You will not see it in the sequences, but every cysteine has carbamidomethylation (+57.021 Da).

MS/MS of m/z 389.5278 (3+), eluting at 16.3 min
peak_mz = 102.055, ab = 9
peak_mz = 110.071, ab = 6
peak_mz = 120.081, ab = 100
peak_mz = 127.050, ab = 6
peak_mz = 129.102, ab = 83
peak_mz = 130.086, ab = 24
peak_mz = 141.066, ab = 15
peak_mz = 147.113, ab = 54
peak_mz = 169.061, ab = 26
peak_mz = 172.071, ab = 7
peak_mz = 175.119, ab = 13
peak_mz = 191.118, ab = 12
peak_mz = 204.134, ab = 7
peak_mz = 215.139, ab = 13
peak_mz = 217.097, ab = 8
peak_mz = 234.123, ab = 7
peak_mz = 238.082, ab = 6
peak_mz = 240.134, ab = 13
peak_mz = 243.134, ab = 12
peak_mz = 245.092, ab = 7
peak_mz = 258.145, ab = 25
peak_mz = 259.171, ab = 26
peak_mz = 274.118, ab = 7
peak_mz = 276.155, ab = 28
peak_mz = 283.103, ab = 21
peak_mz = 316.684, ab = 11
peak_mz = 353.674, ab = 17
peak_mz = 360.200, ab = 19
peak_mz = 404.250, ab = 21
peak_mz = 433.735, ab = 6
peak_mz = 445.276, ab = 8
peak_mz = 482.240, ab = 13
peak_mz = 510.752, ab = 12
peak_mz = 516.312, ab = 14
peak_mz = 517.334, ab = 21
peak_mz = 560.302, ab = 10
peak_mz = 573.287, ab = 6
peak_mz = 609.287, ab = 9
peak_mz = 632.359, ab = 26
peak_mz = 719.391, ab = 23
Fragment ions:
102.06,a(1)
120.08,imm(F)
129.10,y(1)-H2O
130.09,y(1)-NH3
147.11,y(1)
169.06,b(2)-H2O
172.07,internal GN
258.15,y(2)-H2O
259.17,y(4)^2
276.16,y(2)
283.10,b(3)-H2O
316.68,y(5)^2
360.20,y(6)^2
404.25,y(3)
433.74,y(7)^2
482.24,y(8)-NH3^2
510.75,y(9)-NH3^2
517.33,y(4)
632.36,y(5)
719.39,y(6)
Likeliest peptide: EGNFSDLKEK
Match confidence: 0.99
Alternatives: none found
Calculated mass: 1165.5615 Da; Matched intensity: 74%; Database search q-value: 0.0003; From protein: Dystrophin (DMD, P11532); Location: 753-762

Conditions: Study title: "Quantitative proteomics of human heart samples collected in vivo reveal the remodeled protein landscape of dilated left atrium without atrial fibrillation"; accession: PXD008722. The sample originates from Homo sapiens. Recorded for this sample: material: right atrium biopsy; clinical group: mitral valve regurgitation; fraction: 12. Digestion protease: trypsin. Peptides were fragmented with HCD and the spectra were recorded on Q Exactive.